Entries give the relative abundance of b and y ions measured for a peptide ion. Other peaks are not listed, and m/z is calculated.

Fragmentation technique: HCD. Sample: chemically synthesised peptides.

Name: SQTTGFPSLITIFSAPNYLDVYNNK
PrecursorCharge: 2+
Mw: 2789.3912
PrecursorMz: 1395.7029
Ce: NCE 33
mz: [216.098, 261.156, 317.146, 375.199, 475.215, 538.262, 622.283, 637.330, 752.357, 865.441, 919.452, 1028.505, 1032.536, 1142.548, 1239.600, 1310.638, 1397.670, 1544.738, 1657.822, 1758.870, 1871.954]
i: [0.24, 0.13, 0.10, 0.25, 0.09, 0.55, 0.15, 0.36, 0.38, 0.23, 0.05, 0.13, 0.06, 0.07, 1.00, 0.24, 0.32, 0.45, 0.09, 0.20, 0.05]
ion: ["b2", "y2", "b3", "y3", "b5", "y4", "b6", "y5", "y6", "y7", "b9", "y8", "b10", "y9", "y10", "y11", "y12", "y13", "y14", "y15", "y16"]

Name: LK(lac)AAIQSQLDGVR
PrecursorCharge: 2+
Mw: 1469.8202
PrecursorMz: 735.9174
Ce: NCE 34
mz: [175.119, 314.207, 331.209, 385.245, 446.236, 456.282, 559.320, 569.366, 687.378, 774.410, 902.469, 1015.553, 1086.590, 1140.626, 1157.627, 1357.743]
i: [0.17, 0.48, 0.52, 0.36, 0.07, 0.19, 0.05, 0.03, 0.04, 0.30, 0.44, 0.31, 0.45, 0.04, 1.00, 0.02]
ion: ["y1", "b2", "y3", "b3", "y4", "b4", "y5", "b5", "y6", "y7", "y8", "y9", "y10", "b10", "y11", "y12"]

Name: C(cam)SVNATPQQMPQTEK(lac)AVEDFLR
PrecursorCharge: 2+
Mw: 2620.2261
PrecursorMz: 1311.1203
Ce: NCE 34
mz: [175.119, 435.271, 550.298, 849.446, 1049.563, 1279.653, 1504.764]
i: [0.60, 0.66, 0.23, 0.20, 0.34, 0.23, 1.00]
ion: ["y1", "y3", "y4", "y7", "y8", "y10", "y12"]